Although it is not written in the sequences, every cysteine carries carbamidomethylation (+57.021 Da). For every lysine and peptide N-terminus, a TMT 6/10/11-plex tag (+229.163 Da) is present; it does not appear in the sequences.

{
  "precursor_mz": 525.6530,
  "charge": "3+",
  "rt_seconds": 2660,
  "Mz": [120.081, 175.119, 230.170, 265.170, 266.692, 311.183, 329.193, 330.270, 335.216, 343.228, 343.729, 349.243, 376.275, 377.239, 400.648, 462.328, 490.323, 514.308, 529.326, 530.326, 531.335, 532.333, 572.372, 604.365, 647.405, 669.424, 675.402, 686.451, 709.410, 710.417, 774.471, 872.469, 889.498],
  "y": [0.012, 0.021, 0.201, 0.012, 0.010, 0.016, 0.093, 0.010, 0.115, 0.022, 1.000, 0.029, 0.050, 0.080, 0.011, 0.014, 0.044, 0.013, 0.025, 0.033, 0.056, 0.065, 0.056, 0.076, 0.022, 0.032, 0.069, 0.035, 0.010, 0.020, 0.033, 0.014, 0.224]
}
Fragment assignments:
376.275,y1 +K
266.692,y2 2+ +R
686.451,y4 +PG
343.729,y4 2+
377.239,b1 +F
490.323,b2 +L
604.365,b3 +N
675.402,b4 +A
774.471,b5 +V
889.498,b6 +D
572.372,y3-NH3
669.424,y4-NH3
335.216,y4-NH3 2+
872.469,b6-NH3
349.243,a1
462.328,a2
647.405,a4
311.183,PGR internal
120.081,immonium F
230.170,tag ion
Peptide call: FLNAVDPGRK
Reliability: high
Modifications: only the fixed ones; Theoretical neutral mass: 1573.9346 Da; Precursor error: +1.6 ppm; Explained intensity: 84%; Taxon: Rattus norvegicus; Order not shown by the fragments: P7-G8

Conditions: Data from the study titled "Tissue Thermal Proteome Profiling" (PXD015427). The specimen is from Rattus norvegicus. Proteolytic enzyme: trypsin. Acquired on Q Exactive with HCD.